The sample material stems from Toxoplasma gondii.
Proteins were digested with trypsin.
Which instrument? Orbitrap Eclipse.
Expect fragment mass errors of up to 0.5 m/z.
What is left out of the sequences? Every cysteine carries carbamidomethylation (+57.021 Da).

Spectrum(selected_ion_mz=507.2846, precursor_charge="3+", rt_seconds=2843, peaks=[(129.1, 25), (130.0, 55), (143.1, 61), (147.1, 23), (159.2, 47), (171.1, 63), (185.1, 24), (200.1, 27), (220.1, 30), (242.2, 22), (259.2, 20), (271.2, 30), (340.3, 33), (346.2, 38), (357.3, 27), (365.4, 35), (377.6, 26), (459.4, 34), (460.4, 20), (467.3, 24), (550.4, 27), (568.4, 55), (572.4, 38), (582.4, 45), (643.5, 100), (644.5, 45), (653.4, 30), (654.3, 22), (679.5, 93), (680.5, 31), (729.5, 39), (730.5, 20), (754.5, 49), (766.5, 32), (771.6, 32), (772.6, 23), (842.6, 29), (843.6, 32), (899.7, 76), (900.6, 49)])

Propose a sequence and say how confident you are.
RNPVTWSPPQPLK
How sure: 0.99

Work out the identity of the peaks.
147.1 = y1, 357.3 = y3, 582.4 = y5, 679.5 = y6, 766.5 = y7, 271.2 = b2, 185.1 = b3 2+, 467.3 = b4, 568.4 = b5, 754.5 = b6, 377.6 = b6 2+, 242.2 = y2-H2O, 550.4 = b5-H2O, 129.1 = y1-H2O or a1, 340.3 = y6 2+ or a3, 159.2 = imm. W, 680.5 = y6 iso1

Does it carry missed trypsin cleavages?
1 missed, following R1.

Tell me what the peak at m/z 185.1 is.
Peak at m/z 185.1, assigned b3 2+: the first 3 residues (RNP), charge 2+.